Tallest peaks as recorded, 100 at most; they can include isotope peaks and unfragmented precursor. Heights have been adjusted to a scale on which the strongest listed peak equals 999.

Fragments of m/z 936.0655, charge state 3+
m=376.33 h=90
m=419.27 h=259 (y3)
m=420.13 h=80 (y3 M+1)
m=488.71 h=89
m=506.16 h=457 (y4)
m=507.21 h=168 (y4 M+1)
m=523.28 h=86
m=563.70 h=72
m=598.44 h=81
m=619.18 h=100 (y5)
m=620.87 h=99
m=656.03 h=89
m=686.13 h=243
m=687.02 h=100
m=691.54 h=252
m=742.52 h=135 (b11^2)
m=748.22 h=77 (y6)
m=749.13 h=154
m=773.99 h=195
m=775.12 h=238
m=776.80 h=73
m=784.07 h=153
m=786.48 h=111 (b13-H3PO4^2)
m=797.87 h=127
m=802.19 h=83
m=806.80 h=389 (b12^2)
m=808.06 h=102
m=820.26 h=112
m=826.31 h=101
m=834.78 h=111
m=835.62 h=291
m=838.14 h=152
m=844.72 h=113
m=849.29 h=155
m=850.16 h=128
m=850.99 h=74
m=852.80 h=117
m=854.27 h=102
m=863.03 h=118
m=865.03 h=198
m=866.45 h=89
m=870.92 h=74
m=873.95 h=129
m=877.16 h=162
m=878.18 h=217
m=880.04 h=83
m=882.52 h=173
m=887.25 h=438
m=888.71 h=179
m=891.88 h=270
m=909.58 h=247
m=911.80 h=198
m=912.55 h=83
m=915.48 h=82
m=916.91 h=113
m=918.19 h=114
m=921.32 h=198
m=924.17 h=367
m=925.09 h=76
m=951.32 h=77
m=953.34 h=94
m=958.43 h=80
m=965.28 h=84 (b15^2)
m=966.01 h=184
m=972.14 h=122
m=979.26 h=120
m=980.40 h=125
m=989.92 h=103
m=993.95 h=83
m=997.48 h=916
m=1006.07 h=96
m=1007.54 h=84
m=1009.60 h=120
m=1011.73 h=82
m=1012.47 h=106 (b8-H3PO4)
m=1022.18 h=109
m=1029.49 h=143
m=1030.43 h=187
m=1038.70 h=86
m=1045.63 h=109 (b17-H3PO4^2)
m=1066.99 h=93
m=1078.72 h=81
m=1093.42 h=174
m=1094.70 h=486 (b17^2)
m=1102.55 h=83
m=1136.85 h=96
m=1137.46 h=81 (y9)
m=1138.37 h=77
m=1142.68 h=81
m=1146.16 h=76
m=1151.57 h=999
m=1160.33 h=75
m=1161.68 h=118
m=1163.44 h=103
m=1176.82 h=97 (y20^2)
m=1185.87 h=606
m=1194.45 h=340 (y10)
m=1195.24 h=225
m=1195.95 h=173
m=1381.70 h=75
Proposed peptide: [TMT6plex]-HSSYPAGT[Phospho]EEDEGMEEELSPFR
Conf.: low
Close rivals: [TMT6plex]-HS[Phospho]SYPAGTEEDEGMEEELSPFR (very low); [TMT6plex]-HSS[Phospho]YPAGTEEDEGMEEELSPFR (very low); [TMT6plex]-HSSY[Phospho]PAGTEEDEGMEEELSPFR (very low)
Positional isomers that this scan does not fully resolve.
Precursor neutral mass: 2805.175 Da

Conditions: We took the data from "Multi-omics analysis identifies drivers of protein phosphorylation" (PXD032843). Source organism: Mus musculus. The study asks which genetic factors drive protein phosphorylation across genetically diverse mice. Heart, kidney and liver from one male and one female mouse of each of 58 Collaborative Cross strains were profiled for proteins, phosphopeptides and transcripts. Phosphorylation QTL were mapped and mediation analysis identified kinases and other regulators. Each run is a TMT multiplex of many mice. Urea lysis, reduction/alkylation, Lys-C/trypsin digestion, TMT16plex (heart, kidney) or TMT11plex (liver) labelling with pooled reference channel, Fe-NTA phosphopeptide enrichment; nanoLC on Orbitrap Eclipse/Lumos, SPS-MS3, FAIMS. Recorded for this sample: strain: Collaborative Cross strains (mixed in multiplex); material: liver; treatment: fasted 6 hours; extract: Fe-NTA phosphopeptide enrichment; multiplexed samples: male and female mice of 58 Collaborative Cross strains plus pooled reference. enzyme=trypsin. Which fragmentation method? CID. Fragment tolerance: 0.5 m/z.